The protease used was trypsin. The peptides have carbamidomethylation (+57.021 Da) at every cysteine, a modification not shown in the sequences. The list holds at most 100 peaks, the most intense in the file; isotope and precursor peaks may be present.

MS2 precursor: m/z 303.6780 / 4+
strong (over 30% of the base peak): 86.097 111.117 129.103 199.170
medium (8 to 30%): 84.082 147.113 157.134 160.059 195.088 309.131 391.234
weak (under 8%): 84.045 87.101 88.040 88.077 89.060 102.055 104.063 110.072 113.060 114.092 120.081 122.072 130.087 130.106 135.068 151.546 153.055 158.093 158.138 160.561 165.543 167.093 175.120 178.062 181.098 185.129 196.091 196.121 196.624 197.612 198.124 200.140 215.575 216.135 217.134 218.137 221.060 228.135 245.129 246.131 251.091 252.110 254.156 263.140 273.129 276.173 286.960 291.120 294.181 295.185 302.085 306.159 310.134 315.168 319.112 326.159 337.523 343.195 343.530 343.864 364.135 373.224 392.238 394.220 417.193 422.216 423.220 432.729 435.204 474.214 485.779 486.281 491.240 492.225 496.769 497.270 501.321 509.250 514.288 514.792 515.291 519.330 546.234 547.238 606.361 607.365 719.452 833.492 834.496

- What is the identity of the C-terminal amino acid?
  Lysine, i.e. K.

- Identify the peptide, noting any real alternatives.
  1) AIGHNISKPFK: 0.99

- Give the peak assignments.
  {"84.082": "imm. K-NH3", "86.097": "imm. L/I", "87.101": "imm. L/I M+1", "110.072": "imm. H", "120.081": "imm. F", "129.103": "y1-H2O+", "130.087": "y1-NH3+", "130.106": "y1-H2O+ M+1", "147.113": "y1+", "157.134": "a2+", "158.138": "a2+ M+1", "185.129": "b2+", "196.121": "y3++", "196.624": "y3++ M+1", "276.173": "y2-H2O+", "294.181": "y2+", "295.185": "y2+ M+1", "309.131": "int(GHN)", "310.134": "int(GHN) M+1", "315.168": "int(NIS)", "343.195": "y9+++", "343.530": "y9+++ M+1", "343.864": "y9+++ M+2", "373.224": "y3-H2O+", "391.234": "y3+", "392.238": "y3+ M+1", "422.216": "int(IGHN)", "423.220": "int(IGHN) M+1", "485.779": "y8++", "486.281": "y8++ M+1", "501.321": "y4-H2O+", "514.288": "y9++", "514.792": "y9++ M+1", "515.291": "y9++ M+2", "519.330": "y4+", "606.361": "y5+", "607.365": "y5+ M+1", "719.452": "y6+", "833.492": "y7+", "834.496": "y7+ M+1"}

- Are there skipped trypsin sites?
  None present.

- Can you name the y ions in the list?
  y1, y2, y3, y4, y5, y6, y7, y8 and y9.

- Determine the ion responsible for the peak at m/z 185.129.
  The peak at m/z 185.129 is assigned to b2+, which represents the first 2 residues (AI), charge 1+.

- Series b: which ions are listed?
  b2.